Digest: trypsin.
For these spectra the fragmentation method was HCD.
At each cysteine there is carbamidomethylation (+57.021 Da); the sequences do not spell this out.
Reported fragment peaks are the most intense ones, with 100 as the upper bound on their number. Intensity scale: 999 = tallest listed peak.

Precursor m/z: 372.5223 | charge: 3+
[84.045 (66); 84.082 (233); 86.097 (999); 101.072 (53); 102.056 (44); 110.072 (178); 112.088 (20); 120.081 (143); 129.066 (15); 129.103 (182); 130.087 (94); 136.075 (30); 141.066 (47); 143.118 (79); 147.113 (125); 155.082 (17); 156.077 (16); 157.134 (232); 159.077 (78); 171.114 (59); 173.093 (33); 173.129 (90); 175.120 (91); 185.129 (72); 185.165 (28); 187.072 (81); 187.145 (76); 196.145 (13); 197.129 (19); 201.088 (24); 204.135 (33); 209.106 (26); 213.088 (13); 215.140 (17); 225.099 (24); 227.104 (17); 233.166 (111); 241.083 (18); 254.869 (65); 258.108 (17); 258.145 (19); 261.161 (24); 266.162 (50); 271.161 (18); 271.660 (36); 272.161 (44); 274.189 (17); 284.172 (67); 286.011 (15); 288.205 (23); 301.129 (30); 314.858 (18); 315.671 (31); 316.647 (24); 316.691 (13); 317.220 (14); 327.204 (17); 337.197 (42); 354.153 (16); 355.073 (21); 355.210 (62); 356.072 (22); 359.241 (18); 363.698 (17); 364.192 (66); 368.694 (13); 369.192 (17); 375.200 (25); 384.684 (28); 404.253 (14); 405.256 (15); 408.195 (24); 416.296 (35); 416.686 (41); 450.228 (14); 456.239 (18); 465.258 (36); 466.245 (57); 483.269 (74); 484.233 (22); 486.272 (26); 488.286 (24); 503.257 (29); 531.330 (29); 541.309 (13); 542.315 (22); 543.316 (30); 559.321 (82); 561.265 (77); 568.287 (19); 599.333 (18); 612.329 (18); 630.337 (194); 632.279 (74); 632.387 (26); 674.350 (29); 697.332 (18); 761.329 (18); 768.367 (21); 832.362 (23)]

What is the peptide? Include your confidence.
ALVAESHNM[+15.9949]K (0.99)

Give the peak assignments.
147.113 y1, 408.195 y3, 632.279 y5, 316.647 y5^2, 761.329 y6, 832.362 y7, 416.686 y7^2, 185.129 b2, 129.103 y1-18, 130.087 y1-17, 568.287 y5-64, 697.332 y6-64, 768.367 y7-64, 384.684 y7-64^2, 157.134 a2, 84.045 Imm-E-18, 84.082 Imm-K-17, 86.097 Imm-L/I, 102.056 Imm-E, 110.072 Imm-H

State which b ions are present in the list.
b2.

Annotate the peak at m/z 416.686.
At m/z 416.686: y7^2, corresponding to the last 7 residues (AESHNMK), charge 2+.